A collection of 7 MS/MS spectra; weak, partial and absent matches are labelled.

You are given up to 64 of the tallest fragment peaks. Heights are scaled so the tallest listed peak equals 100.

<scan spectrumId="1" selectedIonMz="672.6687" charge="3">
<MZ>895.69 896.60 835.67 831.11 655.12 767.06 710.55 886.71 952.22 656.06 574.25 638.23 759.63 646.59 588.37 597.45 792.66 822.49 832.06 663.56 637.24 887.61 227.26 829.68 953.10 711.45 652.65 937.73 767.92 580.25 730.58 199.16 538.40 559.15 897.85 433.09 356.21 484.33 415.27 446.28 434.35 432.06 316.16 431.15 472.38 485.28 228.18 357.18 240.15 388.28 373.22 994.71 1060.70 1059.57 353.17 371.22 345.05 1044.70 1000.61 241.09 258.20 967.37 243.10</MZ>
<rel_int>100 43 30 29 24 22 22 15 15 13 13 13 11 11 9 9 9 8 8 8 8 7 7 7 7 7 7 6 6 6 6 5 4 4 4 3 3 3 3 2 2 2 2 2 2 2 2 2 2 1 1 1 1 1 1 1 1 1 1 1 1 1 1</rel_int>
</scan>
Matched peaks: a2 199.16 | b2 227.26 | b3 356.21 | b4 484.33 | y9^2 588.37 | b5 597.45 | y11^2 710.55 | y12^2 767.06 | y13^2 831.11 | y14^2 895.69 | y15^2 952.22
Ranking:
1) ILEQIDENWS[+27.9949]KEDLQK - very likely, 90%
Organism: Saccharomyces cerevisiae
Order not fixed by the main ion series: D6-E7, N8-K16

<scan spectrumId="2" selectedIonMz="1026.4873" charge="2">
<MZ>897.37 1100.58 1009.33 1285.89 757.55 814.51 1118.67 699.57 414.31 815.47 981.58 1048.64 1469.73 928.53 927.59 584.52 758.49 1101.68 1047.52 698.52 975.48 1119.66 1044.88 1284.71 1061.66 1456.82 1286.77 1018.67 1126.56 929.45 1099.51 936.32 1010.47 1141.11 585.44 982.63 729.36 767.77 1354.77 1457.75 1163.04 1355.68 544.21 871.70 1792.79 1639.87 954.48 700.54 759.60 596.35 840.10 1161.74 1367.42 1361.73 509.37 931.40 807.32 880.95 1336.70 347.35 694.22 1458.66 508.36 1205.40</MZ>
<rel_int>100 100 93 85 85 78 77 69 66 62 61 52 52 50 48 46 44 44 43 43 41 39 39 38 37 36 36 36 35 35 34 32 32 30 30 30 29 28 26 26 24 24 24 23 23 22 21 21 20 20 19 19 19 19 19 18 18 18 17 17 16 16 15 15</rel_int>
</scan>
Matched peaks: y4 414.31 | y5-18 509.37 | y6 584.52 | b5 596.35 | y7 698.52 | b8-18 807.32 | y9 927.59 | y11 1099.51 | y13 1284.71 | b13-18 1336.70 | b13 1354.77 | b13 isotope 1355.68 | y15 1456.82 | y15 isotope 1457.75 | b18 1792.79
Ranking:
1) FLYGDGN[+0.9840]GKGDNDNGLGPLK - very likely, 90%
Organism: Saccharomyces cerevisiae
Order not fixed by the main ion series: F1-D5, G6-N7, G8-K9, G10-D11, N12-D13, G15-L16, G17-P18, L19-K20

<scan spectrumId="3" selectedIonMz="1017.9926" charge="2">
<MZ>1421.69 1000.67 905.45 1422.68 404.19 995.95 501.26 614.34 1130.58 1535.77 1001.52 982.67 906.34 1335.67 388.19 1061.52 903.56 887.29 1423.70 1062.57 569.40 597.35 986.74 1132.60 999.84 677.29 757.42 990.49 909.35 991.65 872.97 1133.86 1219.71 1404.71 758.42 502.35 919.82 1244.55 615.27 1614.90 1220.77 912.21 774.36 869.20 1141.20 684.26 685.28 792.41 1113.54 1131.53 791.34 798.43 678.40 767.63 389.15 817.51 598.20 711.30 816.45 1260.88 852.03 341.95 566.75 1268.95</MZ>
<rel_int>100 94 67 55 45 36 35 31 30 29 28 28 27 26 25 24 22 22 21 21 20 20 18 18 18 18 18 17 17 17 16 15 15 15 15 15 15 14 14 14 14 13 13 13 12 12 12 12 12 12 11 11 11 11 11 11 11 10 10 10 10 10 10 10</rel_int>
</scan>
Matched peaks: b3 388.19 | y3 404.19 | b4 501.26 | b4 isotope 502.35 | y10^2 566.75 | b5-17 597.35 | b5 614.34 | b5 isotope 615.27 | y6 677.29 | b6-17 684.26 | y13^2 711.30 | y7-17 774.36 | y7 791.34 | b7-18 798.43 | b7 816.45 | b8 903.56 | y8 905.45 | y8 isotope 906.34 | b10-17 1113.54 | b10 1130.58 | b10 isotope 1131.53 | y10 1132.60 | y11 1219.71 | y11 isotope 1220.77 | b11 1244.55 | y13 1421.69 | y13 isotope 1422.68
Ranking:
1) C[+57.0215]LNLISDSNINNSSVAE[+57.0215]K - likely, 70%

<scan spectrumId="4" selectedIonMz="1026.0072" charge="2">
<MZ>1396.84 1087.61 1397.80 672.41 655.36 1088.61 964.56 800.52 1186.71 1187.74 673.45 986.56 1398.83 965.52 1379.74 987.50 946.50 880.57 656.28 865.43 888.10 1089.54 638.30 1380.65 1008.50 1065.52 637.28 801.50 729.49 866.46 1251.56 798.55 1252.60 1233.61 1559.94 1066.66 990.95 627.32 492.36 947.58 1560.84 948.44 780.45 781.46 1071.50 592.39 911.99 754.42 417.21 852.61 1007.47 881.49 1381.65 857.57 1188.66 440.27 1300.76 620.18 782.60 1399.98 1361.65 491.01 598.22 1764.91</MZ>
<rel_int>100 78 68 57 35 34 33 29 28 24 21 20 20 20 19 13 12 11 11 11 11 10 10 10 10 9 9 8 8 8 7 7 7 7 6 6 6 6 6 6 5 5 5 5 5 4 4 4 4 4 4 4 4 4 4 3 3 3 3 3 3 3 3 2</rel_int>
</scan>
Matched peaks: y3 417.21 | b4 492.36 | a5 627.32 | b5-18 637.28 | b5-17 638.30 | b5 655.36 | b5 isotope 656.28 | y6 672.41 | y6 isotope 673.45 | y13^2 780.45 | y7 800.52 | y7 isotope 801.50 | b7 865.43 | b7 isotope 866.46 | y15^2 888.10 | b8-18 946.50 | b8 964.56 | b8 isotope 965.52 | y8 986.56 | y8 isotope 987.50 | b9 1065.52 | b9 isotope 1066.66 | y9 1087.61 | y9 isotope 1088.61 | y10 1186.71 | y10 isotope 1187.74 | b10-18 1233.61 | b10 1251.56 | b10 isotope 1252.60 | b11-18 1361.65 | b11 1379.74 | b11 isotope 1380.65 | y12 1396.84 | y12 isotope 1397.80 | y13 1559.94 | y13 isotope 1560.84
Ranking:
1) FESQYPIVTE[+57.0215]QPSAEIR - very likely, 90%
Organism: Saccharomyces cerevisiae
Order not fixed by the main ion series: F1-E2, S3-Q4, P6-I7, P12-A14, E15-R17

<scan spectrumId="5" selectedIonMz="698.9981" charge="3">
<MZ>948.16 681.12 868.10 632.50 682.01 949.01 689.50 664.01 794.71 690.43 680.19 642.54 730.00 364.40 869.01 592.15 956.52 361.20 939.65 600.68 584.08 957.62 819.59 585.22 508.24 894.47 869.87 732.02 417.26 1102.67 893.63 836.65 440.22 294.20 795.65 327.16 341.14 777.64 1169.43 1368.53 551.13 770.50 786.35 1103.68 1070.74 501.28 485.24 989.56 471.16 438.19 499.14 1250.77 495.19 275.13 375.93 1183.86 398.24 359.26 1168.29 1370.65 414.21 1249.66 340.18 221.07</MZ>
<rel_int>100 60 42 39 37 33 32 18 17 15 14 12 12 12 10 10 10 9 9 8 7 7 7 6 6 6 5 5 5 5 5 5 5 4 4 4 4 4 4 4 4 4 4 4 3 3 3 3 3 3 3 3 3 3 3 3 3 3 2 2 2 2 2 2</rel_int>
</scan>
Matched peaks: y2 275.13 | b3 361.20 | y6^2 364.40 | y4 501.28 | b4 508.24 | y10^2 592.15 | y15^3 632.50 | y12^2 730.00 | y13^2 794.71 | y14^2 868.10 | y15^2 948.16 | y8 956.52 | y8 isotope 957.62 | y9 1070.74 | y10 1183.86 | b11 1368.53
Ranking:
1) SIC[+57.0215]FEN[+0.9840]C[+57.0215]LNNDPEILKK - likely, 80%
2) SIC[+57.0215]FENC[+57.0215]LN[+0.9840]NDPEILKK - long shot, 10%
Localization is not certain.
Organism: Saccharomyces cerevisiae

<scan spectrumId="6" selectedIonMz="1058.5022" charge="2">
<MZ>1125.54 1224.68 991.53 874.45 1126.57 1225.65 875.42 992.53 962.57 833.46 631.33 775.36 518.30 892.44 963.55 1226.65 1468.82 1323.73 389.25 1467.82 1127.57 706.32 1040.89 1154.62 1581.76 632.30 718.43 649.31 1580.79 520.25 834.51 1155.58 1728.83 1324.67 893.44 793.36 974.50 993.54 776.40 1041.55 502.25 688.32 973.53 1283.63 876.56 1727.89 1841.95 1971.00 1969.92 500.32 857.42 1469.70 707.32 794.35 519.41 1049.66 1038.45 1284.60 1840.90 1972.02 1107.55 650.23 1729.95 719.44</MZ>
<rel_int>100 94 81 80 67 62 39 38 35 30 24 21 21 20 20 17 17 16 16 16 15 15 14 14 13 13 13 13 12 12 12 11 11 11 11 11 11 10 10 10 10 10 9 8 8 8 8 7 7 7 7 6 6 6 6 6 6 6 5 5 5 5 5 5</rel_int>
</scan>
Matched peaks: y3 389.25 | y4-18 500.32 | b4-18 502.25 | y4 518.30 | y4 isotope 519.41 | b4 520.25 | b5-18 or y5 631.33 | b5 649.31 | b5 isotope 650.23 | b6-18 688.32 | b6 706.32 | b6 isotope 707.32 | y6 718.43 | y6 isotope 719.44 | b7-18 775.36 | b7 793.36 | b7 isotope 794.35 | y7 833.46 | y7 isotope 834.51 | b8-18 874.45 | b8-18 isotope 875.42 | b8 892.44 | b8 isotope 893.44 | y8 962.57 | y8 isotope 963.55 | b9-18 973.53 | b9-17 974.50 | b9 991.53 | b9 isotope 992.53 | precursor-18^2 1049.66 | y9-18 1107.55 | y9 1125.54 | y9 isotope 1126.57 | b10 1154.62 | b10 isotope 1155.58 | y10 1224.68 | y10 isotope 1225.65 | b11 1283.63 | b11 isotope 1284.60 | y11 1323.73 | y11 isotope 1324.67 | y13 1467.82 | b14-18 1580.79 | b14-17 1581.76 | b15 1727.89 | b16 1840.90 | b17 1969.92 | b17 isotope 1971.00
Ranking:
1) [+27.9949]-IYNTEGSVVYEDSLELEK - likely, 75%
2) IYNT[+27.9949]EGSVVYEDSLELEK - long shot, 10%
Localization is not certain.
Organism: Saccharomyces cerevisiae

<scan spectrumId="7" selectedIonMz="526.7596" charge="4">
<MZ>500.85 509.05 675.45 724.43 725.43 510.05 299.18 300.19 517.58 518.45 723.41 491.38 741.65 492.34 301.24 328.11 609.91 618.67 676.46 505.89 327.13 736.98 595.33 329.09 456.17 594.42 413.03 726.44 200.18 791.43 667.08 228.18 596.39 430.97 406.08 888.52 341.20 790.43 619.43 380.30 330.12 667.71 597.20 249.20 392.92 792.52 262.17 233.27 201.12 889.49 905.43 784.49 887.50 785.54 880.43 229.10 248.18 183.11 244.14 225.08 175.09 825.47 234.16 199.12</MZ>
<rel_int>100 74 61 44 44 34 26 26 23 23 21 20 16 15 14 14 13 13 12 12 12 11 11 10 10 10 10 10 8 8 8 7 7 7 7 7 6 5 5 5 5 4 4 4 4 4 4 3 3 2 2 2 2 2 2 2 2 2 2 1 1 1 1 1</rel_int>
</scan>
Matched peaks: no assignments
Ranking: no reliable match

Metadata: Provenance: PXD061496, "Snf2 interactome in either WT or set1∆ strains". This sample is of Saccharomyces cerevisiae origin. The study asks whether the histone H3K4 methyltransferase complex SET1C/COMPASS interacts with and methylates the SWI/SNF remodeler subunit Snf2 in vivo. GFP-tagged Snf2 was affinity-purified with GFP nanobodies from wild-type and set1 deletion yeast strains (three biological replicates each, plus untagged controls), and co-purifying proteins and modifications were identified by LC-MS/MS. Proteolysis: trypsin. These spectra were measured on Orbitrap Fusion. Fragment m/z values are accurate only to about 0.5.